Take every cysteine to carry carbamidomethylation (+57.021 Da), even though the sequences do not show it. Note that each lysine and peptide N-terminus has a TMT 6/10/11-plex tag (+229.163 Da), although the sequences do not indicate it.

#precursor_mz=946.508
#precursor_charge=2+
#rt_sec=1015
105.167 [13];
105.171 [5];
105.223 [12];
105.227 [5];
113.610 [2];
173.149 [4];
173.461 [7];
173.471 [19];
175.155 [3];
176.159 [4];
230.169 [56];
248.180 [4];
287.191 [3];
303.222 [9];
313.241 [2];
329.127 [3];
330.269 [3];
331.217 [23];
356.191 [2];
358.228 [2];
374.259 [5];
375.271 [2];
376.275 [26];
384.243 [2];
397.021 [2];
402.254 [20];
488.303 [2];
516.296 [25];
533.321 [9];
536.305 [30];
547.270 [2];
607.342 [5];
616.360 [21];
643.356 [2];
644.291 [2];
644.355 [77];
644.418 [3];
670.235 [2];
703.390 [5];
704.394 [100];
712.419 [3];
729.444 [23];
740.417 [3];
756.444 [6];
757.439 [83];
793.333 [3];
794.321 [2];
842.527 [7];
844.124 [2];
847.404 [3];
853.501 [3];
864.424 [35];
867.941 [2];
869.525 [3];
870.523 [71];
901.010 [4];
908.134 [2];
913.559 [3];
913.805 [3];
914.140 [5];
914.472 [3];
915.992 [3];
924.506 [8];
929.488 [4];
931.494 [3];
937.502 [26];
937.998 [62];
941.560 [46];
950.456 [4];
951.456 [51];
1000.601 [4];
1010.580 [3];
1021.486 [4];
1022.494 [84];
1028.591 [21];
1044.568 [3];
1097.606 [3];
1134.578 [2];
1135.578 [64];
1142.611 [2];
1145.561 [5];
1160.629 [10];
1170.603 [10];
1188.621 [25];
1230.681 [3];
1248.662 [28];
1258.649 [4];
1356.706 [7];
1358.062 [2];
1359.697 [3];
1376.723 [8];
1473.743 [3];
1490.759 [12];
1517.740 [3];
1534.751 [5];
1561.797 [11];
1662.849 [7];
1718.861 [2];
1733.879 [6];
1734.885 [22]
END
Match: TANQIIASCPACK - 99%
Modified residues: only the fixed ones; Formula: C74[13C]8H140N20[15N]2O24S2; Monoisotopic mass: 1891.0061 Da; Bonds covered: 12 of 12; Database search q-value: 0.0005; Neutral mass: 1891.001 Da
Peaks accounted for: 230.169 is intact tag, 303.222 is a1, 329.127 is internal CPA, 331.217 is b1, 356.191 is internal NQI, 374.259 is a2, 376.275 is y1, 384.243 is b2-H2O, 402.254 is b2, 488.303 is a3, 516.296 is b3, 536.305 is y2, 607.342 is y3, 616.360 is a4, 644.355 is b4, 704.394 is y4, 729.444 is a5, 740.417 is b5-NH3, 757.439 is b5, 842.527 is a6, 847.404 is y5-NH3, 853.501 is b6-NH3, 864.424 is y5, 870.523 is b6, 913.559 is a7, 937.502 is prec-H2O++, 937.998 is prec-NH3++, 941.560 is b7, 951.456 is y6, 1000.601 is a8, 1010.580 is b8-H2O, 1022.494 is y7, 1028.591 is b8, 1135.578 is y8, 1160.629 is a9, 1170.603 is b9-H2O, 1188.621 is b9, 1248.662 is y9, 1356.706 is b11, 1359.697 is y10-NH3, 1376.723 is y10, 1473.743 is y11-NH3, 1490.759 is y11, 1561.797 is y12

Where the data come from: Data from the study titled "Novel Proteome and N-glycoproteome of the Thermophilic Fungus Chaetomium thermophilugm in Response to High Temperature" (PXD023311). Species of origin: Thermochaetoides thermophila. Experimental condition: strain: CGMCC 3.17990; material: mycelium; medium: CCM medium; time: 3 days growth; temperature: 30, 50 and 55 °C mixed in one TMT set; fraction: 16. Protein digestion was performed with trypsin. Mass spectrometer: Q Exactive Plus. Fragmentation method: HCD.